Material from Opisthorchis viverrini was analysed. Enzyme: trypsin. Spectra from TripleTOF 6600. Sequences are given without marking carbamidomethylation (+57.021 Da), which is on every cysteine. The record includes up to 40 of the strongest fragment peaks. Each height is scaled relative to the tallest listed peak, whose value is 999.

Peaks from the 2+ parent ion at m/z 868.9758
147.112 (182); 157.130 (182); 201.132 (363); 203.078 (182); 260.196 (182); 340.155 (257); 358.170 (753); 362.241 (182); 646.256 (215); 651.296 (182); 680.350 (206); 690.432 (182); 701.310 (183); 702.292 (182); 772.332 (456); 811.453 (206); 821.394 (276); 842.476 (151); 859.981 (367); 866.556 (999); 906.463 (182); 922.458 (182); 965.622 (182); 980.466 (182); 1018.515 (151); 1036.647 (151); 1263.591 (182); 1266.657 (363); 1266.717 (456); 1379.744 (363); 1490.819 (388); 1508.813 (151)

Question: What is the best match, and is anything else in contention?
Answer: DLELDDAVHAAILTLK (secure)

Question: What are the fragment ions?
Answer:
- 147.112: y1
- 260.196: y2
- 340.155: b3-18
- 358.170: b3
- 701.310: b6
- 772.332: b7
- 811.453: y15^2+
- 859.981: prec-18^2+
- 866.556: y8
- 965.622: y9
- 1036.647: y10
- 1263.591: b12
- 1266.717: y12
- 1379.744: y13
- 1490.819: y14-18
- 1508.813: y14